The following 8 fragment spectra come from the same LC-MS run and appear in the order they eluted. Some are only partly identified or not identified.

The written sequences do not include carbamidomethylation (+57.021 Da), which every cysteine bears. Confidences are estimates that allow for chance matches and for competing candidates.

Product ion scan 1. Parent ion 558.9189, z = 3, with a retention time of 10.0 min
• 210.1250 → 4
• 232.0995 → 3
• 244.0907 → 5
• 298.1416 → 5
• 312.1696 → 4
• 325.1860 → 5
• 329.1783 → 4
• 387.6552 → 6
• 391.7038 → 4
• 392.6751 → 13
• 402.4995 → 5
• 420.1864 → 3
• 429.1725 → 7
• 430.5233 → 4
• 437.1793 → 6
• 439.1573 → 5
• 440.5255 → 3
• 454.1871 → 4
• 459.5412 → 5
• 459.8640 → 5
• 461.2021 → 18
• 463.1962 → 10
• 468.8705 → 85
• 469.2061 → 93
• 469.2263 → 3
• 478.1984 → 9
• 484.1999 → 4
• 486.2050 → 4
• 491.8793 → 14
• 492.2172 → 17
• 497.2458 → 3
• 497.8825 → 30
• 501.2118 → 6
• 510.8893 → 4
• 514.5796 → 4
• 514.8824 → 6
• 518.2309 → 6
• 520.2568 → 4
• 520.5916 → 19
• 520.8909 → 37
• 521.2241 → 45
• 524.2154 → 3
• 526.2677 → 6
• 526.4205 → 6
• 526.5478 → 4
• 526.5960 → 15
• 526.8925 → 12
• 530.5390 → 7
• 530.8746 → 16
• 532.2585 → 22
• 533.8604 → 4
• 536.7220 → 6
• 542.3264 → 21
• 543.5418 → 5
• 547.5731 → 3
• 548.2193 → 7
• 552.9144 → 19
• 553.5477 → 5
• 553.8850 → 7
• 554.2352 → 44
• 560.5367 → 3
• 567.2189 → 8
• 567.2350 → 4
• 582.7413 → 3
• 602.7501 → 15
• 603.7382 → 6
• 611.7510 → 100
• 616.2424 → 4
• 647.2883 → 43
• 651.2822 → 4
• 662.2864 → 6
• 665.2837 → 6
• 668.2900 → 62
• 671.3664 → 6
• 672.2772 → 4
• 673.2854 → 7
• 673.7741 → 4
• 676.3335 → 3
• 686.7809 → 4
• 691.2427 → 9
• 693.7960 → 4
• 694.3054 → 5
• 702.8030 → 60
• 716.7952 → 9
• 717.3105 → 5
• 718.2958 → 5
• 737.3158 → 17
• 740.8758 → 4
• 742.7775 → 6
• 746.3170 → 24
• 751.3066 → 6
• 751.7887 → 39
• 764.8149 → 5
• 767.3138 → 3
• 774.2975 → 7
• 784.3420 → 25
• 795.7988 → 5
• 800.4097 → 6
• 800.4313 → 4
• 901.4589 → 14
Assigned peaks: 542.3264 y(5), 671.3664 y(6) +E, 800.4097 y(7) +E, 901.4589 y(8) +T, 702.8030 y(12)²⁺, 468.8705 y(12)³⁺, 774.2975 b(6), 387.6552 b(6)²⁺, 567.2189 b(9)²⁺ +TEE, 665.2837 b(11)²⁺ +PV, 764.8149 b(13)²⁺ +QA, 329.1783 y(3)-NH3, 391.7038 y(7)-H2O²⁺, 693.7960 y(12)-H2O²⁺, 694.3054 y(12)-NH3²⁺, 676.3335 b(6)-H3PO4, 429.1725 b(7)-H2O²⁺, 518.2309 b(9)-H3PO4²⁺, 526.2677 parent-H3PO4³⁺, 552.9144 parent-H2O³⁺, 469.2061 y(12)³⁺ M+1
Possible sequences:
1. NRHS(+79.97)AQTEEPVQAK, 90%
Mods: phosphorylation on S4
Calculated mass: 1673.7523 Da
From protein: Pericentriolar material 1 protein (PCM1, Q15154)
Measured neutral mass: 1673.735 Da

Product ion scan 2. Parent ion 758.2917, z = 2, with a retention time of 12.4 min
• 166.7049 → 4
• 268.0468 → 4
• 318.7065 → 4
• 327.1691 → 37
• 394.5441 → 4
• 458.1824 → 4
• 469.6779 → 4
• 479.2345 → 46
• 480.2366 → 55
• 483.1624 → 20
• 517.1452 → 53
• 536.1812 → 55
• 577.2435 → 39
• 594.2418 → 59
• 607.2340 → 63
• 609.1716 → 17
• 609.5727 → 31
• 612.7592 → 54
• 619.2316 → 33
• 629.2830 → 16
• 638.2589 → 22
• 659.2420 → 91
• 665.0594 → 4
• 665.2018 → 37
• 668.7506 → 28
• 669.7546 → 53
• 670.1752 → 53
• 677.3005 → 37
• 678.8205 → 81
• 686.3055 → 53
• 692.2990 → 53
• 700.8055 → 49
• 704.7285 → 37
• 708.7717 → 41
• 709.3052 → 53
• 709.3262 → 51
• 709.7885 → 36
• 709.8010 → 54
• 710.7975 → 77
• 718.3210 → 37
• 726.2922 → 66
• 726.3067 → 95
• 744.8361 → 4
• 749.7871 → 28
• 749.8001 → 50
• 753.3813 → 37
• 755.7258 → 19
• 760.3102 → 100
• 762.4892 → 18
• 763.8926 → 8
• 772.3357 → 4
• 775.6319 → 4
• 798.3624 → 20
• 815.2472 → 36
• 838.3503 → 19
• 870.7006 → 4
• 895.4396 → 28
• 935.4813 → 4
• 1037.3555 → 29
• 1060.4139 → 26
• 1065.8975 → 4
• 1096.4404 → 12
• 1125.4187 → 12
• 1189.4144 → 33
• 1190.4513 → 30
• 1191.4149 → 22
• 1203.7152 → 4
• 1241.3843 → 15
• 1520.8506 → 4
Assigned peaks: 479.2345 y(4), 838.3503 y(7) +PM(+15.99)D, 1189.4144 y(10) +PSS(+79.97), 659.2420 y(11)²⁺ +Q, 327.1691 b(3) +TPQ, 1037.3555 b(9), 709.3052 parent-H3PO4²⁺, 749.7871 parent-NH3²⁺, 709.8010 parent-H3PO4²⁺ M+1
Possible sequences:
1. TPQPSS(+79.97)PM(+15.99)DQM(+15.99)GK, 40%
2. TPQPS(+79.97)SPM(+15.99)DQM(+15.99)GK, 40%
3. none of these, 20%
From protein: AT-rich interactive domain-containing protein 1A (ARID1A, O14497)
Measured neutral mass: 1514.569 Da

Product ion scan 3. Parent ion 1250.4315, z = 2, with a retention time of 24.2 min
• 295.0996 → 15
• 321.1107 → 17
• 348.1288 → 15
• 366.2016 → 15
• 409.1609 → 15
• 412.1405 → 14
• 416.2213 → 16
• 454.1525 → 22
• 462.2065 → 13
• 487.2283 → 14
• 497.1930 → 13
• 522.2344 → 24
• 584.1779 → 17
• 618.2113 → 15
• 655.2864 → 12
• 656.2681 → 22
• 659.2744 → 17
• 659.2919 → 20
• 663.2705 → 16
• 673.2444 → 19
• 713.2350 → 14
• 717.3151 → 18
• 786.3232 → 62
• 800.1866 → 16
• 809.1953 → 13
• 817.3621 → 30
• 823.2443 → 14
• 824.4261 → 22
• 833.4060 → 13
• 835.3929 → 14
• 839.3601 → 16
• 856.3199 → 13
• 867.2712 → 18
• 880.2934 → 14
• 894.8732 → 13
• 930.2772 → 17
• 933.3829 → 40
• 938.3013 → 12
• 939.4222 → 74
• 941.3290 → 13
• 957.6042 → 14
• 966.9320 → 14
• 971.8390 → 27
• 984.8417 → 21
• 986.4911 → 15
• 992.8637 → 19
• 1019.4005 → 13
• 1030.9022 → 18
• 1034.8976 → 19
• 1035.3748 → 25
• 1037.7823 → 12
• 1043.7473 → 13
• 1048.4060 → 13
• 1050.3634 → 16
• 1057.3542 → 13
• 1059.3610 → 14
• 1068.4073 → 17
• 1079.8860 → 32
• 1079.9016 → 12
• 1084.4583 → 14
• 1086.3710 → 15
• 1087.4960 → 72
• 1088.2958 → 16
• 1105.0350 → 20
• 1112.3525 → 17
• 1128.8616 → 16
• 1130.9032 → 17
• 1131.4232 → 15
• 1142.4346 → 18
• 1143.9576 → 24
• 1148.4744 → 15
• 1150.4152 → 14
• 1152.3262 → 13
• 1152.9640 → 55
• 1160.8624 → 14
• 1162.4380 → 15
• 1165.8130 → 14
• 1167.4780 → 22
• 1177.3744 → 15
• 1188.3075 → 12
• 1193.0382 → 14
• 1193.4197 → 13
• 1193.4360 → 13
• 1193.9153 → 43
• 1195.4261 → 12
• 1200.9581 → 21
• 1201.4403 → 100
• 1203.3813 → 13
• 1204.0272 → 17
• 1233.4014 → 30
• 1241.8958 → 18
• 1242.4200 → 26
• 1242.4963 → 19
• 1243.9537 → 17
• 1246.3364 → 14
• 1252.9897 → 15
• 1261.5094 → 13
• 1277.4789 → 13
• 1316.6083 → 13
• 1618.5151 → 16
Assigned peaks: 522.2344 y(4), 659.2919 y(5) +H, 817.3621 y(7) +TG, 1148.4744 y(10) +SED, 1193.4197 y(21)²⁺, 941.3290 b(9), 1131.4232 y(10)-NH3, 856.3199 y(15)-H2O²⁺, 992.8637 y(18)-H3PO4²⁺, 1079.9016 y(20)-H3PO4²⁺, 673.2444 b(7)-H3PO4, 786.3232 b(8)-H3PO4, 867.2712 b(8)-NH3, 1201.4403 parent-H3PO4²⁺, 1241.8958 parent-NH3²⁺
Possible sequences:
1. NESSDS(+79.97)ALGDS(+79.97)ESEDTGHDMTR, 30%
2. NESSDSALGDS(+79.97)ES(+79.97)EDTGHDMTR, 25%
3. NESS(+79.97)DSALGDS(+79.97)ESEDTGHDMTR, 15%
4. NES(+79.97)SDSALGDS(+79.97)ESEDTGHDMTR, 10%
5. none of these, 20%
Measured neutral mass: 2498.848 Da

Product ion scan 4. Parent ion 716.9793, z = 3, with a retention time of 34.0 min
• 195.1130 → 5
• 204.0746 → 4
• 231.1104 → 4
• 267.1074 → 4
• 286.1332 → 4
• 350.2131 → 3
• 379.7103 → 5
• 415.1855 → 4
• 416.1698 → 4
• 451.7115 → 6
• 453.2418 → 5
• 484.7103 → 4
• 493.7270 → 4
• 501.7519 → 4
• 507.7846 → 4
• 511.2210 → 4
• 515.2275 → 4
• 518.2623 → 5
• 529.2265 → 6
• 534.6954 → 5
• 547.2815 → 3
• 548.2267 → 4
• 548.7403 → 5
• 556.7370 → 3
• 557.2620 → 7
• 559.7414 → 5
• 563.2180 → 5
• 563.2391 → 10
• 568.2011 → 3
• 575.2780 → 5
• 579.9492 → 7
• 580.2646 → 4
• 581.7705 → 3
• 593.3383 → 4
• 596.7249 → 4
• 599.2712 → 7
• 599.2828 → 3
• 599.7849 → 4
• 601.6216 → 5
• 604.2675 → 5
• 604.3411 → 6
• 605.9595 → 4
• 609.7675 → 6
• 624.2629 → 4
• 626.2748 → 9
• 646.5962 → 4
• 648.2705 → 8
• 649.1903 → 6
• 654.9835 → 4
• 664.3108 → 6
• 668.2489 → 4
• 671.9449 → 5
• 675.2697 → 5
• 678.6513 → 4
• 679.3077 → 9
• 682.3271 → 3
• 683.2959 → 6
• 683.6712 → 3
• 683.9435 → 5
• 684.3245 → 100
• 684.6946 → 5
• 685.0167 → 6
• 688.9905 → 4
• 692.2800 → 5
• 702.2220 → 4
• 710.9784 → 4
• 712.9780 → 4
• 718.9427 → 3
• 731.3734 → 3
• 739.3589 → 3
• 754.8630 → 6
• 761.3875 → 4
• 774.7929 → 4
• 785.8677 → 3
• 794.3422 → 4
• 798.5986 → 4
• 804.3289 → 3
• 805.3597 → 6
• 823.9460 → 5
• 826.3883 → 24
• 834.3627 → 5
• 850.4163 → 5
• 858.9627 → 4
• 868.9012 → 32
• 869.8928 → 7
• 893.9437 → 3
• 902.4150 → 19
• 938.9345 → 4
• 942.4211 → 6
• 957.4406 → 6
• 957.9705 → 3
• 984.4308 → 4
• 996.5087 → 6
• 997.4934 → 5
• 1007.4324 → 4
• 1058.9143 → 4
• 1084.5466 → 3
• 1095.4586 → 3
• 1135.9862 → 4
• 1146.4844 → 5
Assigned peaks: 563.2391 y(5), 692.2800 y(6) +E, 805.3597 y(7) +L, 902.4150 y(8) +P, 451.7115 y(8)²⁺, 1146.4844 y(10) +DE, 869.8928 y(15)²⁺, 599.2712 y(16)³⁺ +G, 267.1074 b(2) +HE, 649.1903 b(6), 559.7414 b(10)²⁺, 624.2629 b(11)²⁺ +E, 453.2418 b(9)-H3PO4²⁺, 575.2780 b(11)-H3PO4²⁺, 938.9345 b(18)-H3PO4²⁺, 684.3245 parent-H3PO4³⁺, 710.9784 parent-H2O³⁺
Possible sequences:
1. HESGAS(+79.97)IKIDEPLEGSEDR, 80%
2. HES(+79.97)GASIKIDEPLEGSEDR, 20%
From protein: Heterogeneous nuclear ribonucleoprotein K (HNRNPK, P61978)
Measured neutral mass: 2147.916 Da

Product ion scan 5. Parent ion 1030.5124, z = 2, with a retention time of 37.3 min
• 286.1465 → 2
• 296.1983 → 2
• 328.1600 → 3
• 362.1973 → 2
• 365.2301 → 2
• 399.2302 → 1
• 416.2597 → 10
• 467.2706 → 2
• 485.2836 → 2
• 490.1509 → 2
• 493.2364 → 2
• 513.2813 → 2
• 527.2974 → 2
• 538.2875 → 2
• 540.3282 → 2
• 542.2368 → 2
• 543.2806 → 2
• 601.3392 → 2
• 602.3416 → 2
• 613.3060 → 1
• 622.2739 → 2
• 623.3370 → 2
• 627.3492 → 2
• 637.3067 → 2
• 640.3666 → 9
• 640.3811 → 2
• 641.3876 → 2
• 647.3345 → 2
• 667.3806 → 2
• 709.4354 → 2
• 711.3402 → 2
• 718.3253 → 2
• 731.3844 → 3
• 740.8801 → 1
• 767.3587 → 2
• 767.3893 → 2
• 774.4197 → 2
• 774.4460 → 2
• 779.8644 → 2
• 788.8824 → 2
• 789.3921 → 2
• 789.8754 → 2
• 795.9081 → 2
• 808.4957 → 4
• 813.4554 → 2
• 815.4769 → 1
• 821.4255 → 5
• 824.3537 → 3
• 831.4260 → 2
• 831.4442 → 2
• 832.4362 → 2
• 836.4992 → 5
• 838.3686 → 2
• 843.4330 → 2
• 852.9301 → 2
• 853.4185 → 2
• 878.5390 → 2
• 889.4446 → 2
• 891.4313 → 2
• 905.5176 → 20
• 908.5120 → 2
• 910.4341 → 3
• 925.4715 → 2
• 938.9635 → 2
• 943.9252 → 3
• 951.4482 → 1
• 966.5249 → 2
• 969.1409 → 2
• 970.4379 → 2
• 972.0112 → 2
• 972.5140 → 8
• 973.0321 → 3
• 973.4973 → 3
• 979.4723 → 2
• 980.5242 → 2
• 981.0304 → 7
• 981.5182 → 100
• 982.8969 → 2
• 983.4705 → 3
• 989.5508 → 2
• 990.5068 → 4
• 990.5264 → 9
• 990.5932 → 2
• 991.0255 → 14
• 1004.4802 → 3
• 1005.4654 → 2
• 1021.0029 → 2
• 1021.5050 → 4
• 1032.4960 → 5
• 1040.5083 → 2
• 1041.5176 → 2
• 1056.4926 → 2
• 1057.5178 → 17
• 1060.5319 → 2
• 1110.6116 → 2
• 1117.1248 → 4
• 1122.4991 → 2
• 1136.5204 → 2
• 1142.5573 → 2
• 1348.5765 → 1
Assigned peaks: 416.2597 y(3) +LQR, 831.4260 y(7), 1057.5178 y(9) +PE, 788.8824 y(13)²⁺, 640.3811 b(5), 836.4992 b(7) +PV, 286.1465 y(2)-NH3, 399.2302 y(3)-NH3, 513.2813 y(4)-H2O, 1040.5083 y(9)-NH3, 613.3060 y(11)-H3PO4²⁺, 779.8644 y(13)-H2O²⁺, 905.5176 b(8)-H3PO4, 981.5182 parent-H3PO4²⁺, 1021.5050 parent-H2O²⁺, 832.4362 y(7) M+1, 1041.5176 y(9)-NH3 M+1
Possible sequences:
1. LQLERPVS(+79.97)PETQADLQR, 90%
Mods: phosphorylation on S8
Calculated mass: 2059.0099 Da
From protein: NHS-like protein 3 (NHSL3, Q9P206)
Measured neutral mass: 2059.010 Da

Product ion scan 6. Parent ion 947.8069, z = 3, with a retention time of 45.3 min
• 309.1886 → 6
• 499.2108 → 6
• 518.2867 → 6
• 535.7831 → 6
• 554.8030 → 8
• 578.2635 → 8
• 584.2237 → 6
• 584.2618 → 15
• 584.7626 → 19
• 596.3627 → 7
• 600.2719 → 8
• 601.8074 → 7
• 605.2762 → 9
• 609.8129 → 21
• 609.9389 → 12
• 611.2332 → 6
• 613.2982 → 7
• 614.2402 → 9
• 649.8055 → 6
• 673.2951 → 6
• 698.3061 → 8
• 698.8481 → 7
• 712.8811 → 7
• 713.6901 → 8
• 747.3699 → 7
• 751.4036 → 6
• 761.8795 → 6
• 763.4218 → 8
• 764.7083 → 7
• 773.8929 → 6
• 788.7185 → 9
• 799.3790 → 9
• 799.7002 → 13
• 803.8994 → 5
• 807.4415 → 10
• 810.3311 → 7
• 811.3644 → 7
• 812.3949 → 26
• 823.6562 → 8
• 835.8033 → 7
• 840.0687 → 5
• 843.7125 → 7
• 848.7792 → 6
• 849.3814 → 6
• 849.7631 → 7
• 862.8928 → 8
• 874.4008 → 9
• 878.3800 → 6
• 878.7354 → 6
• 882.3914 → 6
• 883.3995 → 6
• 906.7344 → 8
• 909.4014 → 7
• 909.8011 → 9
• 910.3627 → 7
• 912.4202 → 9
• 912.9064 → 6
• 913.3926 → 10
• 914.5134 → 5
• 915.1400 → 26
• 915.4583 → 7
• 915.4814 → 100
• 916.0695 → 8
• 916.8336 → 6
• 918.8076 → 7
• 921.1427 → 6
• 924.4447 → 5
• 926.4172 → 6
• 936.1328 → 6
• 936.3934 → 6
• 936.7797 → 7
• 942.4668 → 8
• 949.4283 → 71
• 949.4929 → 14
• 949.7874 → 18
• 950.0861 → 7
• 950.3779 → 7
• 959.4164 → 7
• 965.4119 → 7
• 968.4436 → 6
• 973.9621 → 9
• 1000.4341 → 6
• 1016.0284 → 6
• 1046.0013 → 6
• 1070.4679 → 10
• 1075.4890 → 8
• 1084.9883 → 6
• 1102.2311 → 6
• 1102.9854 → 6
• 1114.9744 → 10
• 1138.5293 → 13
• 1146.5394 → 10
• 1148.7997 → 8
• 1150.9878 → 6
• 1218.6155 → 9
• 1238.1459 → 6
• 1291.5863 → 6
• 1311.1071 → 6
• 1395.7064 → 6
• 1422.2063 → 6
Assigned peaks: 751.4036 y(7), 1218.6155 y(11), 609.8129 y(11)²⁺, 773.8929 y(14)²⁺ +NLT, 1016.0284 y(19)²⁺, 611.2332 b(5), 811.3644 b(7) +SL, 882.3914 b(8) +A, 761.8795 b(14)²⁺, 812.3949 b(15)²⁺ +T, 1046.0013 b(19)²⁺, 712.8811 b(14)-H3PO4²⁺, 763.4218 b(15)-H3PO4²⁺, 803.8994 b(15)-NH3²⁺, 915.1400 parent-H3PO4³⁺, 883.3995 b(8) M+1
Possible sequences:
1. S(+79.97)ISKDSLASNIVNLTPQNQPHPTATK, 70%
2. SIS(+79.97)KDSLASNIVNLTPQNQPHPTATK, 15%
3. none of these, 15%
From protein: Calmodulin-regulated spectrin-associated protein 1 (CAMSAP1, Q5T5Y3)
Measured neutral mass: 2840.399 Da

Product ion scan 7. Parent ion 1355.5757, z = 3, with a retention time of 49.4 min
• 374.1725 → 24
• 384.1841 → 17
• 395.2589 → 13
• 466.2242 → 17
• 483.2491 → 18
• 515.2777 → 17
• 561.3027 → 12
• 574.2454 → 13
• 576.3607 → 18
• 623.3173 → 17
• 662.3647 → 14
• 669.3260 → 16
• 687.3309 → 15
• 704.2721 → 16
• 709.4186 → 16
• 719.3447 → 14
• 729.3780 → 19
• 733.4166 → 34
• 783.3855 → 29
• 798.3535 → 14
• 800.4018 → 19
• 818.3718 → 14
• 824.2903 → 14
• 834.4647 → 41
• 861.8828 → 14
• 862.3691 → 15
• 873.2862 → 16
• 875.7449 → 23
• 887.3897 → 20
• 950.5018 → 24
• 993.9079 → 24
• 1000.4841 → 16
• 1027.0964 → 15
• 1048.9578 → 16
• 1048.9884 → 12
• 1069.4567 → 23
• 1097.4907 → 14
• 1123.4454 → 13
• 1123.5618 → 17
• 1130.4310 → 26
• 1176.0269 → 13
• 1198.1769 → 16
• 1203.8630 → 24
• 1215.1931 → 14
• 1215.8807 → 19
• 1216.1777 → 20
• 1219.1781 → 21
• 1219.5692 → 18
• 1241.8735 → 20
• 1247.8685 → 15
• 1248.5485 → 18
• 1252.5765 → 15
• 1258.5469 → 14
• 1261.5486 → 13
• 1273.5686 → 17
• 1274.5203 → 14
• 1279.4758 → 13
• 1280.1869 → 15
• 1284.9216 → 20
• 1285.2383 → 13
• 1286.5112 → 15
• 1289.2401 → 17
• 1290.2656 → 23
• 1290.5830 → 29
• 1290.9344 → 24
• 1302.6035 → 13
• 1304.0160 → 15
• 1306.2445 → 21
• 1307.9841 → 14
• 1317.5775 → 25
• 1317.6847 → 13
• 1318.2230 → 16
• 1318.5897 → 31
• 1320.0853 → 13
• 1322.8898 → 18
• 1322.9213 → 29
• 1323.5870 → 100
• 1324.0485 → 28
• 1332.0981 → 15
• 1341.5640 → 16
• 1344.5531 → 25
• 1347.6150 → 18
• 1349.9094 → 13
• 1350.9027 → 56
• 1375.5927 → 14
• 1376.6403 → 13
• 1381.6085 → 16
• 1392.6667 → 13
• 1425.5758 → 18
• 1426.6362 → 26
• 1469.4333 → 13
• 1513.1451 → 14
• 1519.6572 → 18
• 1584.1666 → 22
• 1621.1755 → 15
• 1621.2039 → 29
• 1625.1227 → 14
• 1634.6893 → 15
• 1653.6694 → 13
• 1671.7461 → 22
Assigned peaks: 733.4166 y(7), 834.4647 y(8) +T, 1323.5870 y(24)²⁺, 1280.1869 y(36)³⁺, 515.2777 b(5), 729.3780 b(7) +VD, 800.4018 b(8) +A, 887.3897 b(17)²⁺, 1048.9884 b(20)²⁺ +PPE, 1347.6150 y(13)-H3PO4, 1048.9578 y(20)-H3PO4²⁺, 1519.6572 y(29)-H3PO4²⁺, 1584.1666 y(30)-H3PO4²⁺, 783.3855 b(8)-NH3, 1258.5469 b(12)-NH3, 1097.4907 b(21)-H2O²⁺, 1322.9213 parent-H3PO4³⁺, 1349.9094 parent-NH3³⁺
Possible sequences:
1. LLSNSVDAECEGGSTPRPPEDALS(+79.97)GDS(+79.97)DVDTASTVSLR, 20%
2. LLSNSVDAECEGGST(+79.97)PRPPEDALSGDS(+79.97)DVDTASTVSLR, 20%
3. LLSNSVDAECEGGS(+79.97)TPRPPEDALSGDS(+79.97)DVDTASTVSLR, 15%
4. LLSNSVDAECEGGST(+79.97)PRPPEDALS(+79.97)GDSDVDTASTVSLR, 10%
5. none of these, 35%
Measured neutral mass: 4063.705 Da

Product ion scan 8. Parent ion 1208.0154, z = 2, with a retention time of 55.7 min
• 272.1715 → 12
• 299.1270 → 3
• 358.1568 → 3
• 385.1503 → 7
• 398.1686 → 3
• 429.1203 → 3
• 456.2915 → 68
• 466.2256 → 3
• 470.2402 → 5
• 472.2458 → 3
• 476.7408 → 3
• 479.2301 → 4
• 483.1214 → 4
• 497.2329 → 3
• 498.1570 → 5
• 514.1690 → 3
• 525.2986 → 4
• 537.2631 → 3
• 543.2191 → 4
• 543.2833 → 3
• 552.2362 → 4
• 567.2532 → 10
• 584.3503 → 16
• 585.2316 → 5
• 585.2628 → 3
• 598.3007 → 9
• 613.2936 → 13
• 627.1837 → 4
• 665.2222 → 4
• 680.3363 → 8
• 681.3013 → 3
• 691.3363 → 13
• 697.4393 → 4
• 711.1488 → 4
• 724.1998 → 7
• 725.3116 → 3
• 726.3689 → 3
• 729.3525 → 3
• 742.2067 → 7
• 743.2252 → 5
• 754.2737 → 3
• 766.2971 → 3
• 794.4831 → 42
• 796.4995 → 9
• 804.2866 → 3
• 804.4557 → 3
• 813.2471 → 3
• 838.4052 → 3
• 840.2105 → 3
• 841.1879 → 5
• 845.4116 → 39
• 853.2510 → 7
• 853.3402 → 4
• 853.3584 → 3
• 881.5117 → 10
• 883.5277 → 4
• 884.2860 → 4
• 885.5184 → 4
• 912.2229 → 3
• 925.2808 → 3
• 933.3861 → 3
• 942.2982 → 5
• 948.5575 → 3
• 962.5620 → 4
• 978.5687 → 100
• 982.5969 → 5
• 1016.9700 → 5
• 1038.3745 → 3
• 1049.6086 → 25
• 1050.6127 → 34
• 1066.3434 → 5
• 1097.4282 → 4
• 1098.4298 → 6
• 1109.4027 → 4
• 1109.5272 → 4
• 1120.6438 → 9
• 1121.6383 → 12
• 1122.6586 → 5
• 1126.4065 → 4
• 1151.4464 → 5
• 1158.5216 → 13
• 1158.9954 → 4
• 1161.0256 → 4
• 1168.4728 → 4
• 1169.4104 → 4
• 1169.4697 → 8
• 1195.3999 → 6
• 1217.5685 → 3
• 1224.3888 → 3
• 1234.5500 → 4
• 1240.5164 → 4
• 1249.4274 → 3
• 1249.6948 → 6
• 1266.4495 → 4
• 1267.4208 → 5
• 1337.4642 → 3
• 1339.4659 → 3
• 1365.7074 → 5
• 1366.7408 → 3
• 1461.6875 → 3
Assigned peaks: 272.1715 y(2) +PR, 613.2936 y(5) +PED, 726.3689 y(6) +L, 1234.5500 y(10), 1461.6875 y(13) +AGV, 838.4052 y(7)-NH3
Possible sequences:
1. LSSSGT(+79.97)PMLAGVSEYELPEDPR, 45%
2. LSSS(+79.97)GTPMLAGVSEYELPEDPR, 5%
3. none of these, 50%
Measured neutral mass: 2414.016 Da

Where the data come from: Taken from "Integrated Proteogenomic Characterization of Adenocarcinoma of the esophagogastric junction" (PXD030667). The sample derives from Homo sapiens. Tissue ground in liquid nitrogen, Triton X-100 lysis, TCA precipitation, trypsin digestion; IMAC phosphopeptide enrichment for phosphoproteome; nanoElute nanoLC on 25 cm C18 column, timsTOF Pro in PASEF mode. Digestion of the proteins employed trypsin.